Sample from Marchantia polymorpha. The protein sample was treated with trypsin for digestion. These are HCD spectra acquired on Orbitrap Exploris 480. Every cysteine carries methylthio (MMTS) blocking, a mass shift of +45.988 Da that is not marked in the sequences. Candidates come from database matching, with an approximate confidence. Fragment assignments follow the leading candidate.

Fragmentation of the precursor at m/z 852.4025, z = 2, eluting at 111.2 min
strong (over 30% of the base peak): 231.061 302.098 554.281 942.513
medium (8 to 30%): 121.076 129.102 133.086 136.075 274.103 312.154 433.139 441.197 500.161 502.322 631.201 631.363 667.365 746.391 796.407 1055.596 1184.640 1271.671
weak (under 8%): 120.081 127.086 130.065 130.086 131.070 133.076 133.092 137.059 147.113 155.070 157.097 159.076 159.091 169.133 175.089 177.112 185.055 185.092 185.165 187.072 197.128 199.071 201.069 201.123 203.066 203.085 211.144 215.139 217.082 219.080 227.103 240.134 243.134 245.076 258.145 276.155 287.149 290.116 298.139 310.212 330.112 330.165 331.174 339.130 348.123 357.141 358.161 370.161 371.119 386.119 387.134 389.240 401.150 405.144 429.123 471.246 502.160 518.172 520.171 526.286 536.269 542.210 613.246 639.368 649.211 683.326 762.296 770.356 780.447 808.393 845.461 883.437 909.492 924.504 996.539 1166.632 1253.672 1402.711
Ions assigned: 147.113: y1; 276.155: y2; 389.240: y3; 502.322: y4; 631.363: y5; 746.391: y6; 845.461: y7; 942.513: y8; 1055.596: y9; 1184.640: y10; 1271.671: y11; 1402.711: y12; 231.061: b2; 302.098: b3; 433.139: b4; 520.171: b5; 649.211: b6; 762.296: b7; 129.102: y1-H2O; 130.086: y1-NH3; 258.145: y2-H2O; 924.504: y8-H2O; 1166.632: y10-H2O; 502.160: b5-H2O; 631.201: b6-H2O; 203.066: a2; 274.103: a3; 405.144: a4; 159.076: DA-CO internal; 169.133: PV-CO internal; 175.089: AM-CO internal; 187.072: DA internal; 197.128: PV internal; 199.071: SE-H2O internal; 201.069: MS-H2O internal; 203.085: AM internal; 211.144: LP internal; 215.139: EL-CO internal; 217.082: SE internal; 219.080: MS internal; 243.134: EL internal; 245.076: DE internal; 290.116: AMS internal; 310.212: LPV internal; 312.154: PVD internal; 330.112: MSE-H2O internal; 330.165: SEL internal; 348.123: MSE internal; 358.161: DEL internal; 441.197: PVDE internal; 471.246: DELI internal; 554.281: PVDEL internal; 667.365: PVDELI internal
Potential peptides:
- DDAMSELPVDELIEK (0.99)
Mods: none
Elemental formula: C72H118N16O29S
Monoisotopic mass: 1702.7971 Da
Error: -3.9 ppm
Bonds covered: 13 of 14
Measured neutral mass: 1702.790 Da